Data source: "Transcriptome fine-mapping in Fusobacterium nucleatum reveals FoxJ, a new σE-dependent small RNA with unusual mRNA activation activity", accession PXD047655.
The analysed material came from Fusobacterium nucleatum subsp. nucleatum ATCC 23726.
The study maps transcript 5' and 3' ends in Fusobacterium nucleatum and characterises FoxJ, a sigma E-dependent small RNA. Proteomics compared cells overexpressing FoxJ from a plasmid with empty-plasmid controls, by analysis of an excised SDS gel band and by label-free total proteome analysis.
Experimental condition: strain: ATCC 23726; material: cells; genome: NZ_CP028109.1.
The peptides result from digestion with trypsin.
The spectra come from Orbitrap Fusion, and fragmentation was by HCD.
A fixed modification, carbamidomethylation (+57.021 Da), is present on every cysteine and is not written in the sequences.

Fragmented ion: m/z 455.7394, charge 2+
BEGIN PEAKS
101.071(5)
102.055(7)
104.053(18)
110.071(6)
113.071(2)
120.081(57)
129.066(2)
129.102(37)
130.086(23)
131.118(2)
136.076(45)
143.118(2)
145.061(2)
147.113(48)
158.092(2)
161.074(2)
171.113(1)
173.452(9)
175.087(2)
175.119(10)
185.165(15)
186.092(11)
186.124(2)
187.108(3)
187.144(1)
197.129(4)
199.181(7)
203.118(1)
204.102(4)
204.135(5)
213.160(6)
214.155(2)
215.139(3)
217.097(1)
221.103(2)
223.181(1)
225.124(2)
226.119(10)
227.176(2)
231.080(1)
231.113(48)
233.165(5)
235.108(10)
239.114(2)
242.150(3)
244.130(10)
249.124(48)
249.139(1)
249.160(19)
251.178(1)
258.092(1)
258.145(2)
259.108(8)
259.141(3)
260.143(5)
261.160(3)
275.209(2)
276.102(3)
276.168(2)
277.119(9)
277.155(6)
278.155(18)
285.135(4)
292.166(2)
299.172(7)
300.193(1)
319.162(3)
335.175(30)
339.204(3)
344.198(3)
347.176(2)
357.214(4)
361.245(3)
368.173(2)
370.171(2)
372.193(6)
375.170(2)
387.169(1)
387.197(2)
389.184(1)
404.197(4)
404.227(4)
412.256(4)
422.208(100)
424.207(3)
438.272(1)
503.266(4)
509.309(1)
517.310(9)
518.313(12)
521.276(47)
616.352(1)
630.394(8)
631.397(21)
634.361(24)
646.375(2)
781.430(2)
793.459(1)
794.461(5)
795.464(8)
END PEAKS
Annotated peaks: 147.113 (y1), 278.155 (y2), 335.175 (y3), 422.208 (y4), 521.276 (y5), 634.361 (y6), 781.430 (y7), 277.119 (b2), 129.102 (y1-H2O), 130.086 (y1-NH3), 260.143 (y2-H2O), 404.197 (y4-H2O), 503.266 (y5-H2O), 616.352 (y6-H2O), 259.108 (b2-H2O), 372.193 (b3-H2O), 102.055 (a1), 249.124 (a2), 145.061 (internal-SG), 185.165 (internal-LV-CO), 187.108 (internal-VS), 213.160 (internal-LV), 226.119 (internal-VSG-H2O), 233.165 (internal-FL-CO), 244.130 (internal-VSG), 258.092 (internal-SGM-H2O), 261.160 (internal-FL), 276.102 (internal-SGM), 300.193 (internal-LVS), 357.214 (internal-LVSG), 375.170 (internal-VSGM), 104.053 (immonium M), 120.081 (immonium F)
Best candidate: EFLVSGMK, probability 0.99
Chemical formula: C41H67N9O12S | Mass error: +1.4 ppm | Bonds covered: 7 of 7 | Protein: Precorrin-3B C(17)-methyltransferase (cobJ, D5R9Z3) | Residues: 51-58 | Species: Fusobacterium nucleatum